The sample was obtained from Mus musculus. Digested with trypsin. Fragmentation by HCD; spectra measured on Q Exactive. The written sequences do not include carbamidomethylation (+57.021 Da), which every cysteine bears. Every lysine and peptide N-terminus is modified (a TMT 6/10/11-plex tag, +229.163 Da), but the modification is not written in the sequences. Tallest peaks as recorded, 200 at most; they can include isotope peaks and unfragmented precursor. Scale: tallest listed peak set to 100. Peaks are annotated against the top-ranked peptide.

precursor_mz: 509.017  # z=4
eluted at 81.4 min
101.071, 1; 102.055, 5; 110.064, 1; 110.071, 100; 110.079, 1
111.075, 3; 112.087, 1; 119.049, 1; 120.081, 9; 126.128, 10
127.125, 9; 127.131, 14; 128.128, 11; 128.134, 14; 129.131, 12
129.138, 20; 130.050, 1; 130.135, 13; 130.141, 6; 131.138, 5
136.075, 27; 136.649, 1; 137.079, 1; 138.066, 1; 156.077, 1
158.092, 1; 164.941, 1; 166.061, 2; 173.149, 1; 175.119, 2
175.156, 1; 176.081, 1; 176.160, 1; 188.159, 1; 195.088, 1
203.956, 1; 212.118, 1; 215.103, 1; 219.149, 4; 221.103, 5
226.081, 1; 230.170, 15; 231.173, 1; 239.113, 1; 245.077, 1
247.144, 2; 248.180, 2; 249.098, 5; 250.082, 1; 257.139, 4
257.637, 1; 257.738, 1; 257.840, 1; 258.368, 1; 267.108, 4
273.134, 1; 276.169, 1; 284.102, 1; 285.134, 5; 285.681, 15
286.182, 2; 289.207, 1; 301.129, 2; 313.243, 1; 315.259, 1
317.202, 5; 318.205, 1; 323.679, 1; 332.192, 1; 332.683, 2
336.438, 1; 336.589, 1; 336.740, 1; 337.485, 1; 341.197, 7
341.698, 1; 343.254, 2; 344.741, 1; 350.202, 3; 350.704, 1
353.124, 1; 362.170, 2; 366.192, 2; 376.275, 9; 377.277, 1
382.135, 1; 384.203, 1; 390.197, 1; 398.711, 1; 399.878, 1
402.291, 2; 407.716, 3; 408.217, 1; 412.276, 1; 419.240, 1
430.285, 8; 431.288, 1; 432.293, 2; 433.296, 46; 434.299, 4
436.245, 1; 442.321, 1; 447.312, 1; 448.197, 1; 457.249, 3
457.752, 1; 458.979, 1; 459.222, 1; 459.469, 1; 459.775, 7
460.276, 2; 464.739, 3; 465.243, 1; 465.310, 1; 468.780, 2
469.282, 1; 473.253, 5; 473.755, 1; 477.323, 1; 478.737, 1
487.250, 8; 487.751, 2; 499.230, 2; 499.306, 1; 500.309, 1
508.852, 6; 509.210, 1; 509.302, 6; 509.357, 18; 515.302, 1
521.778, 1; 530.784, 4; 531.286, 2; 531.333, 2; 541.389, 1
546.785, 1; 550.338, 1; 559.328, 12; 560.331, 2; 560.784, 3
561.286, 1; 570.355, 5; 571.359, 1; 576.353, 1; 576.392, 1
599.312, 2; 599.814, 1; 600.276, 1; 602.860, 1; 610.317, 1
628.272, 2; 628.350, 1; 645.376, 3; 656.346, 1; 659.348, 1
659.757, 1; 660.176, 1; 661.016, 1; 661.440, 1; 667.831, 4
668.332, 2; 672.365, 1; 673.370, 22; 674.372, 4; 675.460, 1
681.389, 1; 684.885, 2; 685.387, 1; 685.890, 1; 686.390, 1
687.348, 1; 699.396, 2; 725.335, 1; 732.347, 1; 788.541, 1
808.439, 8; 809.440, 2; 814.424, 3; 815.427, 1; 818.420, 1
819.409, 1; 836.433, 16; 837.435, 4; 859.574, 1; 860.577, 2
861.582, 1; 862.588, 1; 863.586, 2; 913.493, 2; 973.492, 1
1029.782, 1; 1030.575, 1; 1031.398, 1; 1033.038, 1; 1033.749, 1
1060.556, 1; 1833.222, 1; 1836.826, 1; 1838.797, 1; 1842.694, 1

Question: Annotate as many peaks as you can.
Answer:
ion	m/z
y1 +K	376.275
y2 +G	433.296
y3 +H	570.355
y3 2+	285.681
y4 +E	699.396
y4 2+	350.202
y5 +D	814.424
y5 2+	407.716
y6 +V	913.493
y6 2+	457.249
y7 +F	1060.556
y7 2+	530.784
y8 2+ +H	599.312
y8 3+	399.878
b1 +S	317.202
b2 +L	430.285
b3 +E	559.328
b4 +N	673.370
b5 +Y	836.433
b6 +H	973.492
b6 2+	487.250
b7 2+ +F	560.784
b8 2+ +V	610.317
b9 2+ +D	667.831
b10 2+ +E	732.347
y4-H2O	681.389
y4-H2O 2+	341.197
y5-H2O 2+	398.711
y7-H2O 2+	521.778
b2-H2O	412.276
b4-NH3	656.346
b5-H2O	818.420
b5-NH3	819.409
b6-NH3 2+	478.737
a1	289.207
a2	402.291
a3	531.333
a4	645.376
a5	808.439
HG internal	195.088
VD internal	215.103
FV-CO internal	219.149
EH-CO internal	239.113
DE internal	245.077
FV internal	247.144
EH-H2O internal	249.098
HF-CO internal	257.139
EH internal	267.108
YH-CO internal	273.134
HF internal	285.134
YH internal	301.129
FVD internal	362.170
DEH internal	382.135
HFV internal	384.203
YHF internal	448.197
HFVD internal	499.230
imm(E)	102.055
imm(H)	110.071
imm(F)	120.081
imm(Y)	136.075
tag ion	230.170
reporter ion	126.128
reporter ion	127.125
reporter ion	127.131
reporter ion	128.128
reporter ion	128.134
reporter ion	129.131
reporter ion	129.138
reporter ion	130.135
reporter ion	130.141
reporter ion	131.138
imm(H) M+1	111.075
imm(Y) M+1	137.079
tag ion M+1	231.173
y3 2+ M+1	286.182
b1 M+1	318.205
y4-H2O 2+ M+1	341.698
y4 2+ M+1	350.704
y1 M+1	377.277
y5 2+ M+1	408.217
b2 M+1	431.288
y2 M+1	434.299
y6 2+ M+1	457.752
b6 2+ M+1	487.751
y7 2+ M+1	531.286
b3 M+1	560.331
b7 2+ M+1	561.286
y3 M+1	571.359
y8 2+ M+1	599.814
b9 2+ M+1	668.332
b4 M+1	674.372
a5 M+1	809.440
y5 M+1	815.427
b5 M+1	837.435

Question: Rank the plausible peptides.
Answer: SLENYHFVDEHGK, confident

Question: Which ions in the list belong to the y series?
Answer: y1, y2, y3, y4, y5, y6, y7 and y8.